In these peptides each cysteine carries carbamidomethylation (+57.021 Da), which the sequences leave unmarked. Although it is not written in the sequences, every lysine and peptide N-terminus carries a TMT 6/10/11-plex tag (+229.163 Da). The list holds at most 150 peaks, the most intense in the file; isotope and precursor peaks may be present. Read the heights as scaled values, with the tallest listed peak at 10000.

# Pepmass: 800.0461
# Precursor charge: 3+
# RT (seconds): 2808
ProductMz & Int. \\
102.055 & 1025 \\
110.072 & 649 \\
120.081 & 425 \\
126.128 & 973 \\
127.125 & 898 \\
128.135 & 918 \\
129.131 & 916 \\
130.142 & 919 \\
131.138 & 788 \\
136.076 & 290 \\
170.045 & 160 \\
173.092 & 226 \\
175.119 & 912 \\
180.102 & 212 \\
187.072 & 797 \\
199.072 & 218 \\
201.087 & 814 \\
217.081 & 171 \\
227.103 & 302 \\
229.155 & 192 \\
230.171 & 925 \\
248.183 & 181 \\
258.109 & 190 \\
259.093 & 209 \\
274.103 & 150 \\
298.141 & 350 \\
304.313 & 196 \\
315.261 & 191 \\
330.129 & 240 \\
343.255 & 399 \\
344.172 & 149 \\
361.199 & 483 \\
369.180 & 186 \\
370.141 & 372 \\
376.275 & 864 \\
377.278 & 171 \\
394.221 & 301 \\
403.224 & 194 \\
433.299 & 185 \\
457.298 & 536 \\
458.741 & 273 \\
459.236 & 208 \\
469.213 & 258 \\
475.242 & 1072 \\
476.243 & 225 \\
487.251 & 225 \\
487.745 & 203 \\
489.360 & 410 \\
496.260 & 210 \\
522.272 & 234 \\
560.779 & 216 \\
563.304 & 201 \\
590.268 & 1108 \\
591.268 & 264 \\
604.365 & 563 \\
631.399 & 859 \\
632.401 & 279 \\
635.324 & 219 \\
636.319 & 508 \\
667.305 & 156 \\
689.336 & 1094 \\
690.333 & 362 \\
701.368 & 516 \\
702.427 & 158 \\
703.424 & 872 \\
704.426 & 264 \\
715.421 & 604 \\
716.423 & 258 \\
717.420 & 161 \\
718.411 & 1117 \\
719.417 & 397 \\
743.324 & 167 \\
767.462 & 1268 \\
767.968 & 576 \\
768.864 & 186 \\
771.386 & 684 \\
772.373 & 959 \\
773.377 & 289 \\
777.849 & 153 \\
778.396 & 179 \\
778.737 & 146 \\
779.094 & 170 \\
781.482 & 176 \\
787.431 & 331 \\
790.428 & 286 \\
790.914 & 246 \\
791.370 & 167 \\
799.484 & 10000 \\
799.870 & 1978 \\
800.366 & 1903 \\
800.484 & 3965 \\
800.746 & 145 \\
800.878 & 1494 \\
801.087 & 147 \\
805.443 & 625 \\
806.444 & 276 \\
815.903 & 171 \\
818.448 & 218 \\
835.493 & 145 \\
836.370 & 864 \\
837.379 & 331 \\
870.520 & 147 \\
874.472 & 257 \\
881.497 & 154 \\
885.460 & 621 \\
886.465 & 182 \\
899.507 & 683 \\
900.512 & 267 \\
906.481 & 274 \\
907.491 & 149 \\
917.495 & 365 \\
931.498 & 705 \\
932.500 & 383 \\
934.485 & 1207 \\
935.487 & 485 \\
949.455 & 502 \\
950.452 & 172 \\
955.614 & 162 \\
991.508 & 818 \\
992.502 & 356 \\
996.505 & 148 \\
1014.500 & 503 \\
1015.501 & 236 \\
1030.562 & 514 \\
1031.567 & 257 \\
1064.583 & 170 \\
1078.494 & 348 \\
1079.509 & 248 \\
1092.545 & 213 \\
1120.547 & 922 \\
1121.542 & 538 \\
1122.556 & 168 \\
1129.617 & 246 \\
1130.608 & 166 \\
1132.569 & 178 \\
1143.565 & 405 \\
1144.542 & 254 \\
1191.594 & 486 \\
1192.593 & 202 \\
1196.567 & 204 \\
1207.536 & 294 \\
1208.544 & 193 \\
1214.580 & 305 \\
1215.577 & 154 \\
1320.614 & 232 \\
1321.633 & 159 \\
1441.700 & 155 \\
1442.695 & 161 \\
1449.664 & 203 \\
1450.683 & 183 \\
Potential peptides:
1. LNFNSEGEAEELM(ox)VDNWR | 99%
Modifications: oxidation on M13
Chemical formula: C100[13C]4H157N26[15N]O36S
Monoisotopic mass: 2397.1110 Da
Matched intensity: 39%
Bond coverage: 17 of 17
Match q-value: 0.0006
Protein: Carbonic anhydrase 2 (Ca2, P27139)
Protein positions: 228-245
Order not fixed by the main ion series: none
What each peak is: {"102.055": "Imm-E", "120.081": "Imm-F", "126.128": "reporter ion", "127.125": "reporter ion", "128.135": "reporter ion", "129.131": "reporter ion", "130.142": "reporter ion", "131.138": "reporter ion", "175.119": "y1", "230.171": "tag ion", "258.109": "GEA internal", "274.103": "SEG internal", "315.261": "a1", "330.129": "EAE internal", "343.255": "b1", "344.172": "y2-NH3", "361.199": "y2", "457.298": "b2", "475.242": "y3", "476.243": "y3 M+1", "590.268": "y4", "591.268": "y4 M+1", "604.365": "b3", "689.336": "y5", "690.333": "y5 M+1", "718.411": "b4", "719.417": "b4 M+1", "772.373": "y6-CH4SO", "773.377": "y6-CH4SO M+1", "787.431": "b5-H2O", "805.443": "b5", "806.444": "b5 M+1", "836.370": "y6", "837.379": "y6 M+1", "885.460": "y7-CH4SO", "886.465": "y7-CH4SO M+1", "934.485": "b6", "935.487": "b6 M+1", "949.455": "y7", "950.452": "y7 M+1", "991.508": "b7", "1014.500": "y8-CH4SO", "1015.501": "y8-CH4SO M+1", "1078.494": "y8", "1120.547": "b8", "1121.542": "b8 M+1", "1191.594": "b9", "1192.593": "b9 M+1", "1207.536": "y9", "1208.544": "y9 M+1", "1214.580": "y10-CH4SO", "1215.577": "y10-CH4SO M+1", "1320.614": "b10", "1449.664": "b11"}

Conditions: This one is from Rattus norvegicus. Sample conditions: material: adenohypophysis; multiplexed conditions: negative control and GnRH (gonadorelin) treated. Enzyme used for proteolysis: trypsin. Instrument: Q Exactive HF, HCD.